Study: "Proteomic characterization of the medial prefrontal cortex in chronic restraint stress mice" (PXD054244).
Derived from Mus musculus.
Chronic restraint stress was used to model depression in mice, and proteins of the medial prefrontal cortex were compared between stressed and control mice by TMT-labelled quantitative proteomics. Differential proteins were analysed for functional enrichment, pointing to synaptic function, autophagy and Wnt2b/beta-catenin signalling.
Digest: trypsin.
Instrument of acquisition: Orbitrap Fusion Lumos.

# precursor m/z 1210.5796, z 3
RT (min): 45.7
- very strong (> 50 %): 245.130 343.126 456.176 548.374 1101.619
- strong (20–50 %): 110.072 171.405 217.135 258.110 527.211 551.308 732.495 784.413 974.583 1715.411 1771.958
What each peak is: 548.374 is y2 +PK(tmtpro), 1101.619 is y8, 551.308 is y8^2, 258.110 is b3 +(ac)-AGS, 456.176 is b5-18, 527.211 is b6-18, 217.135 is internal-PF-28, 245.130 is internal-PF, 110.072 is immonium H
Matches:
* (ac)-AGSDTAPFLSQADDPDDGPAPGHPGLPGPMGNPK(tmtpro)	0.60
* another sequence or form	0.40